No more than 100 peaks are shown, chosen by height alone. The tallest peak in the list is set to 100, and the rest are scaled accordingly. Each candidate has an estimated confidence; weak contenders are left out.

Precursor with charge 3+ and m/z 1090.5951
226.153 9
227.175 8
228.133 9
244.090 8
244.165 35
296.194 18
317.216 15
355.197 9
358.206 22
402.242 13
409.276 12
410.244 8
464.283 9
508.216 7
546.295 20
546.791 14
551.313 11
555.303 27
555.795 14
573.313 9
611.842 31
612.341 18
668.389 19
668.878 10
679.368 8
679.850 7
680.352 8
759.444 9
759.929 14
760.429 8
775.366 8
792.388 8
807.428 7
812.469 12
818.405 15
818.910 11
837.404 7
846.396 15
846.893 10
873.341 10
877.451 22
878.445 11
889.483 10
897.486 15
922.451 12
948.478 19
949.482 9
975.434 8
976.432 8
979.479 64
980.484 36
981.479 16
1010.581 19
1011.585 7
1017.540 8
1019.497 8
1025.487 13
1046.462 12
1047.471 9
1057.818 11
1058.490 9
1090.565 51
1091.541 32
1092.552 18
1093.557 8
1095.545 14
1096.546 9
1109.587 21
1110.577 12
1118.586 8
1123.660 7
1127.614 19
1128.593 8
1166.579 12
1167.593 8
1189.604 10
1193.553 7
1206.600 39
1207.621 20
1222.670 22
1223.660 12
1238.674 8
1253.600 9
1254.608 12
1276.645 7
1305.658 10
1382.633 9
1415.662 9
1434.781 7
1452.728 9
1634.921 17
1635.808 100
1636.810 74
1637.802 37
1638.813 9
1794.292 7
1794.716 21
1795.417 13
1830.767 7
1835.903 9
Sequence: IIRGPEDQTVLLVTVPDFSATQTACLVNLR
Est. probability: 0.90
Competing matches: n/a
Molecular formula: C144H241N39O45S
Calculated mass: 3268.7489 Da
Share of listed intensity explained: 34%
Bond coverage: 12 of 29
Species: Homo sapiens
Order not fixed by the main ion series: R3-V10, T14-V15, P16-F18, T23-V27, N28-R30
Ions assigned:
1635.808  y15
1636.810  y15 iso1
1637.802  y15 iso2
611.842  b11++
555.303  b10++
1222.670  b11
1109.587  b10
546.295  b10-H2O++
668.389  b12++
612.341  b11++ iso1
1634.921  b15
818.405  y15++
759.929  b14-NH3++
402.242  y3
818.910  y15++ iso1
889.483  y8
1189.604  y11
1835.903  y17
759.444  b14-H2O++
1638.813  y15 iso3
1017.540  y9
227.175  b2
760.429  b14-NH3++ iso1
1118.586  y10
1434.781  b27++
1276.645  y12
Likely co-fragmented peptide: TASIKPEVALLDTQDMENM[Oxidation]SDDDGWEFVNLGDQQSFGIK, 4+, precursor 1090.75. Ions: y3 317.216, y4 464.283, y5 551.313, y6 679.368, y7 807.428, y8 922.451, y9 979.479, b10 1010.581, b11 1123.660, y11 1206.600, y13 1452.728

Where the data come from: The sample comes from Homo sapiens. Conditions of this sample: strain: HEK293; material: cell lysate; extract: GFP-Trap affinity pull-down. Digested with trypsin. The measurements used Q Exactive HF-X as the mass spectrometer and HCD for fragmentation.